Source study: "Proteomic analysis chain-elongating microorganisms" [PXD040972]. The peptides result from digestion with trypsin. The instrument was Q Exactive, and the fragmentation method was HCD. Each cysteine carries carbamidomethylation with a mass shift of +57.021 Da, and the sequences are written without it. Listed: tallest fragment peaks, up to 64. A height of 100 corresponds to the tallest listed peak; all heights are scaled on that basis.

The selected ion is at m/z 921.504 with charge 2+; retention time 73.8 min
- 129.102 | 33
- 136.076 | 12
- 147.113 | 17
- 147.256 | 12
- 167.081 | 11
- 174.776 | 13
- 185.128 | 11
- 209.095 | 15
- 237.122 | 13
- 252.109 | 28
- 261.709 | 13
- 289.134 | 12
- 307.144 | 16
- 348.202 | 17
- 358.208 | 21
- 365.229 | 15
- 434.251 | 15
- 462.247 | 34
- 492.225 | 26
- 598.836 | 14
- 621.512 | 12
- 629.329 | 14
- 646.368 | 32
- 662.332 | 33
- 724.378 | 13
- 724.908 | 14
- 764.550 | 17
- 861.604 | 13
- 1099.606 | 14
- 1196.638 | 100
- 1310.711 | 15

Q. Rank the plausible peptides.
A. LAPLHNPPNIIGINACK - 0.99

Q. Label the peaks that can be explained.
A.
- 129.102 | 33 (y1-H2O)
- 136.076 | 12 (n/a)
- 147.113 | 17 (y1)
- 147.256 | 12 (n/a)
- 167.081 | 11 (n/a)
- 174.776 | 13 (n/a)
- 185.128 | 11 (b2)
- 209.095 | 15 (n/a)
- 237.122 | 13 (n/a)
- 252.109 | 28 (internal HN)
- 261.709 | 13 (n/a)
- 289.134 | 12 (y2-H2O)
- 307.144 | 16 (y2)
- 348.202 | 17 (internal PLH)
- 358.208 | 21 (n/a)
- 365.229 | 15 (n/a)
- 434.251 | 15 (n/a)
- 462.247 | 34 (internal PLHN)
- 492.225 | 26 (y4)
- 598.836 | 14 (y11 2+)
- 621.512 | 12 (n/a)
- 629.329 | 14 (n/a)
- 646.368 | 32 (b6)
- 662.332 | 33 (y6)
- 724.378 | 13 (y13 2+)
- 724.908 | 14 (n/a)
- 764.550 | 17 (n/a)
- 861.604 | 13 (n/a)
- 1099.606 | 14 (y10)
- 1196.638 | 100 (y11)
- 1310.711 | 15 (n/a)